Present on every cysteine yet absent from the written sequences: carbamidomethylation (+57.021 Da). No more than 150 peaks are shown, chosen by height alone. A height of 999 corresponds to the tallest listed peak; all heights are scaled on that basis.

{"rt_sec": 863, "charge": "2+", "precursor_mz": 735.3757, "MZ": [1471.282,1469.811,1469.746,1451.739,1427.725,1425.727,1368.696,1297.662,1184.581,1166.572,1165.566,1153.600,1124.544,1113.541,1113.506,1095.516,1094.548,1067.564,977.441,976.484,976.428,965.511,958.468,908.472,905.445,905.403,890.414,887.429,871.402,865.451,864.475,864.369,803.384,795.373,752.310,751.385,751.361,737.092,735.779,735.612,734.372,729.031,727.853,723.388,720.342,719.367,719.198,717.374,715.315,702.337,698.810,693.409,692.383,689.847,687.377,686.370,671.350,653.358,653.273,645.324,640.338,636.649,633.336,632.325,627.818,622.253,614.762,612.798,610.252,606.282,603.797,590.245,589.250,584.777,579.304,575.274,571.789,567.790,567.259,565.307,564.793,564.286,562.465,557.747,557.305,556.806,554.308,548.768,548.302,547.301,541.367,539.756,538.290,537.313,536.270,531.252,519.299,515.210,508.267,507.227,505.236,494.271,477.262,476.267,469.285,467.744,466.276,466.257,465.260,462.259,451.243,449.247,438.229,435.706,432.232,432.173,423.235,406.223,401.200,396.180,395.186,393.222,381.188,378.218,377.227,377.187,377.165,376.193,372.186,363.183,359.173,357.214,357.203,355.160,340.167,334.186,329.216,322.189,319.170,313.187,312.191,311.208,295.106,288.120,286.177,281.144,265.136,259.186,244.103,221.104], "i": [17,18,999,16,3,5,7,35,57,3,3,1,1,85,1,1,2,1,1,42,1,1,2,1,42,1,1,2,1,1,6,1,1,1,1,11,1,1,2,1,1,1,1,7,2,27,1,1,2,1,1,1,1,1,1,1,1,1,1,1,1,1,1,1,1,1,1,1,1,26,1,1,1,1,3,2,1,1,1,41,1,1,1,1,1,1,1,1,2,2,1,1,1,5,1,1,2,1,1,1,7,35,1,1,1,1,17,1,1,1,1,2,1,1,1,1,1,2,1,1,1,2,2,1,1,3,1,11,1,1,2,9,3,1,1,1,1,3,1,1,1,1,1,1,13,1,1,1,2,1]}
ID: TAIAHAWLTEGSGR [high, 99%]
Molecular formula: C64H100N20O20; Intensity explained: 90%; Cleavages seen: 11 of 13; Protein match: Small ribosomal subunit protein uS9 (rpsI, B2URH5); Location: 15-28
Peaks accounted for: 286.177 b3, 288.120 TEG internal, 319.170 y3, 322.189 IAH internal, 329.216 a4, 357.214 b4, 376.193 y4, 393.222 AIAH internal, 401.200 LTEG internal, 466.276 a5, 494.271 b5, 505.236 y5, 508.267 HAWL internal, 537.313 a6, 547.301 b6-18, 565.307 b6, 606.282 y6, 702.337 y7-17, 719.367 y7, 723.388 a7, 751.385 b7, 864.475 b8, 887.429 y8-18, 905.445 y8, 958.468 y9-18, 965.511 b9, 976.484 y9, 1113.541 y10, 1184.581 y11, 1297.662 y12, 1368.696 y13, 1469.746 parent

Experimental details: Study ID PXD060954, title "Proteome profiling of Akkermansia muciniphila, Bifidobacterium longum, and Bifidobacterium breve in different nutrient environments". The sample derives from Akkermansia muciniphila ATCC BAA-835. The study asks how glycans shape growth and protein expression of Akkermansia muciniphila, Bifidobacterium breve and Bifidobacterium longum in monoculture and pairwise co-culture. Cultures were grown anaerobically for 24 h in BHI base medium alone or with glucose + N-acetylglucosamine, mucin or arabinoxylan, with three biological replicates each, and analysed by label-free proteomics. Protease for the digest: trypsin. Data acquired on timsTOF Pro.